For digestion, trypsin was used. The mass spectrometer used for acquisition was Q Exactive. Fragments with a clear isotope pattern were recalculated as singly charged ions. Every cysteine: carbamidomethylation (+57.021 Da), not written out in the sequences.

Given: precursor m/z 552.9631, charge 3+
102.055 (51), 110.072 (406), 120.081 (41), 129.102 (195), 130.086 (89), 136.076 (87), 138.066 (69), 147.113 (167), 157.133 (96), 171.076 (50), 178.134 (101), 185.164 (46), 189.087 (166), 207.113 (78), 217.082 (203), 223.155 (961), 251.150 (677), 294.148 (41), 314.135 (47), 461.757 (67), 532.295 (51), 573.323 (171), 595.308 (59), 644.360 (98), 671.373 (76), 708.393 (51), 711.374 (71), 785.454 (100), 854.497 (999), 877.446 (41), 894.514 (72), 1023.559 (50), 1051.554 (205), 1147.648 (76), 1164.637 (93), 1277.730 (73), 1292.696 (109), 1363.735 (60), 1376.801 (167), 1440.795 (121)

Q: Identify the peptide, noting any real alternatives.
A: SEVLRVTHELQAM[Oxidation]K - secure, 99%

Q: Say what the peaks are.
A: {"Imm-E": 102.055, "Imm-H": 110.072, "y1-H2O": 129.102, "y1-NH3": 130.086, "y1": 147.113, "a2": 189.087, "b2": 217.082, "y2": 294.148, "b8++": 461.757, "y11++": 671.373, "b7": 785.454, "a9": 1023.559, "b9": 1051.554, "b10": 1164.637, "y11-CH4SO": 1277.730, "b11": 1292.696, "b12": 1363.735, "y12-CH4SO": 1376.801, "y12": 1440.795}

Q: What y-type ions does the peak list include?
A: y1, y2, y11 and y12.

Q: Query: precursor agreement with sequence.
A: Calculated m/z 552.9628 implies an error of +0.6 ppm.